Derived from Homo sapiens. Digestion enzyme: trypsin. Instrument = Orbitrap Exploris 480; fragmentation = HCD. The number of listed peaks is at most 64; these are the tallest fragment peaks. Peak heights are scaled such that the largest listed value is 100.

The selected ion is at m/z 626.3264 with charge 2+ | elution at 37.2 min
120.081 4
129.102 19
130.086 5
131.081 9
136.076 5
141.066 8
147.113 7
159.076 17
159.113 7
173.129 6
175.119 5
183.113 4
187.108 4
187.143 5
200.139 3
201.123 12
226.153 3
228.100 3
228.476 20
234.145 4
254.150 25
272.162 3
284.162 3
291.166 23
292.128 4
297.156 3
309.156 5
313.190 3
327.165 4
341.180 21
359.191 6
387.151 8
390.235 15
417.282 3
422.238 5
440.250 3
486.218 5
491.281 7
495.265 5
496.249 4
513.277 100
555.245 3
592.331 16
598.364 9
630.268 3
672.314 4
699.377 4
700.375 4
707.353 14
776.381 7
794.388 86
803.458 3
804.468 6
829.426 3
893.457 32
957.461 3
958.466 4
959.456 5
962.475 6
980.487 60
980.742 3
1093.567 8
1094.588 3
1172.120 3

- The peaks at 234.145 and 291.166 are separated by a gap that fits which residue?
  Spacing 57.021 -> glycine (G), residue mass 57.021.

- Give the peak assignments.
  147.113 -> y_1+ +K, 234.145 -> y_2+ +S, 291.166 -> y_3+ +G, 390.235 -> y_4+ +V, 491.281 -> y_5+ +T, 592.331 -> y_6+ +T, 707.353 -> y_7+ +D, 794.388 -> y_8+ +S, 893.457 -> y_9+ +V, 980.487 -> y_10+ +S, 1093.567 -> y_11+ +L, 159.076 -> b_2+ +GT, 272.162 -> b_3+ +L, 359.191 -> b_4+ +S, 129.102 -> y_1-H2O+, 130.086 -> y_1-NH3+, 776.381 -> y_8-H2O+, 962.475 -> y_10-H2O+, 141.066 -> b_2-H2O+, 254.150 -> b_3-H2O+, 341.180 -> b_4-H2O+, 440.250 -> b_5-H2O+, 131.081 -> a_2+, 159.113 -> internal-SV-CO, 173.129 -> internal-LS-CO, 183.113 -> internal-LS-H2O, 187.108 -> internal-SV, 201.123 -> internal-LS

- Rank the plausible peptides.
  GTLSVSDTTVGSK (confidence 0.99)